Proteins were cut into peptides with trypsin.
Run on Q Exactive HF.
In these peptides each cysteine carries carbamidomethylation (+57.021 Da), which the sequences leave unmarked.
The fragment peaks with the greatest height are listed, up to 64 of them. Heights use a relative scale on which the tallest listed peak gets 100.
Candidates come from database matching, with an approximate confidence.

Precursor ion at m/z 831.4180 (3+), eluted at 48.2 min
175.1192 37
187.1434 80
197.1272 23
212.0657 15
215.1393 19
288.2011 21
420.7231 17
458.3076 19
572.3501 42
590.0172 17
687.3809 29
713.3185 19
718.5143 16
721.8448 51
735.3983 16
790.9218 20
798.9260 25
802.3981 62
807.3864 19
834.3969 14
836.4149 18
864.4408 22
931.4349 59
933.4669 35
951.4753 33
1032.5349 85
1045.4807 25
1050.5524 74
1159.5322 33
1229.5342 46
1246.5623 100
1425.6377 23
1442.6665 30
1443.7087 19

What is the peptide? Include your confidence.
TIGNIVHESVPVSNNEDDNAVIR (confidence 0.99)

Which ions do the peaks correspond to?
175.1192 is y1 | 187.1434 is a2 | 197.1272 is b2-H2O | 215.1393 is b2 | 288.2011 is y2 | 458.3076 is y4 | 572.3501 is y5 | 687.3809 is y6 | 721.8448 is y13^2 | 802.3981 is y7 | 864.4408 is b8 | 931.4349 is y8 | 933.4669 is b9-H2O | 951.4753 is b9 | 1032.5349 is b10-H2O | 1045.4807 is y9 | 1050.5524 is b10 | 1159.5322 is y10 | 1229.5342 is y11-NH3 | 1246.5623 is y11 | 1425.6377 is y13-NH3 | 1442.6665 is y13

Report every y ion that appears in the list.
y1, y2, y4, y5, y6, y7, y8, y9, y10, y11 and y13.